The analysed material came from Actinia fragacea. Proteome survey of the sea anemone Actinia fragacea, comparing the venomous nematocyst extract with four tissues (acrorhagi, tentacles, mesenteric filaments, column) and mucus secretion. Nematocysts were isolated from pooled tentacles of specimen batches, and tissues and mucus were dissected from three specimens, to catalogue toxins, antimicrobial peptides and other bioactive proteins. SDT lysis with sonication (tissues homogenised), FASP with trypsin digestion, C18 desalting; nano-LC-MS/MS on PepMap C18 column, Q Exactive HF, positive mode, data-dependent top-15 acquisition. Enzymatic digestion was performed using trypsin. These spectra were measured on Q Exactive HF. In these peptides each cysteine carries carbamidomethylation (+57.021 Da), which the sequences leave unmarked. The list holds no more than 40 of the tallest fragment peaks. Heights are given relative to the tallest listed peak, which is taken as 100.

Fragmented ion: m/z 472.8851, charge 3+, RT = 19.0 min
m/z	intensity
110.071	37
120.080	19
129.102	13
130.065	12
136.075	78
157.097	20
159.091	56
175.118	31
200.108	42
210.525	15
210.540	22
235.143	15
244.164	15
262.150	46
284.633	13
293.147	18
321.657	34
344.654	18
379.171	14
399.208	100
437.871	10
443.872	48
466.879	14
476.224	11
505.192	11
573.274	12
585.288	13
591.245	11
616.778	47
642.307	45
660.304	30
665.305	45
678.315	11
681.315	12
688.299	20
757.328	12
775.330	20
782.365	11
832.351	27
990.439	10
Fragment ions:
| m/z | ion |
|---|---|
| 175.12 | y1 +R |
| 262.15 | y2 +S |
| 399.21 | y3 +H |
| 200.11 | y3 2+ |
| 585.29 | y4 +W |
| 293.15 | y4 2+ |
| 642.31 | y5 +G |
| 321.66 | y5 2+ |
| 757.33 | y6 +N[Deamidated] |
| 379.17 | y6 2+ |
| 616.78 | y10 2+ |
| 665.31 | y11 2+ +P |
| 443.87 | y11 3+ |
| 660.30 | b6 |
| 775.33 | b7 +N[Deamidated] |
| 832.35 | b8 +G |
| 284.63 | y4-NH3 2+ |
| 157.10 | a2 |
| 466.88 | precursor-H2O 3+ |
| 476.22 | internal FRGD |
| 573.27 | internal PFRGD |
| 688.30 | internal PFRGDN[Deamidated] |
| 110.07 | imm(H) |
| 120.08 | imm(F) |
| 159.09 | imm(W) |
Peptide: SPFRGDN[Deamidated]GWHSR, near certain, 99%
Formula: C61H85N21O19; Monoisotopic mass: 1415.6331 Da; Precursor error: +0.3 ppm; Matched intensity: 75%; Bonds covered: 8 of 11; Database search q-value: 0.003; Measured neutral mass: 1415.633 Da; Order not shown by the fragments: F3-D6